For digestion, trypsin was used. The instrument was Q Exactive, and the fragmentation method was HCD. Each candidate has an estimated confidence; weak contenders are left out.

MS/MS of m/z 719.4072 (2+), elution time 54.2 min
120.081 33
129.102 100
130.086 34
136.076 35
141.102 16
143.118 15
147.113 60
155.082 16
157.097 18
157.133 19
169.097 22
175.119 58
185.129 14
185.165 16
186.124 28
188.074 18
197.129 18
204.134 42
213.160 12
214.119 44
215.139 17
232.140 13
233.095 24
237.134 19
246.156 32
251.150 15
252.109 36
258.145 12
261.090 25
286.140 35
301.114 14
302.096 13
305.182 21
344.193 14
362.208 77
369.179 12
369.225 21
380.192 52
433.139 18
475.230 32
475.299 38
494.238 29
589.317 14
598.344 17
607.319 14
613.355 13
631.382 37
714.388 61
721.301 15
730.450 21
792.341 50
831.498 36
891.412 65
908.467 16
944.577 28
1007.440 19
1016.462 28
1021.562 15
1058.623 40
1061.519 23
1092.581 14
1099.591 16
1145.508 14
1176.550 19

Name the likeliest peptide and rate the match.
ELHNLTVGVIGTGK (prob. 99%)

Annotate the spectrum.
129.102 [y(1)-H2O], 130.086 [y(1)-NH3], 147.113 [y(1)], 186.124 [y(2)-H2O], 204.134 [y(2)], 215.139 [a(2)], 258.145 [internal-TVG], 305.182 [y(3)], 344.193 [y(4)-H2O], 362.208 [y(4)], 380.192 [b(3)], 494.238 [b(4)], 589.317 [b(5)-H2O], 598.344 [y(12)^2], 607.319 [b(5)], 631.382 [y(7)], 730.450 [y(8)], 831.498 [y(9)], 944.577 [y(10)], 1058.623 [y(11)]

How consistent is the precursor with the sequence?
Theory gives m/z 719.4066; the error is then +0.8 ppm.

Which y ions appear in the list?
y1, y2, y3, y4, y7, y8, y9, y10, y11 and y12.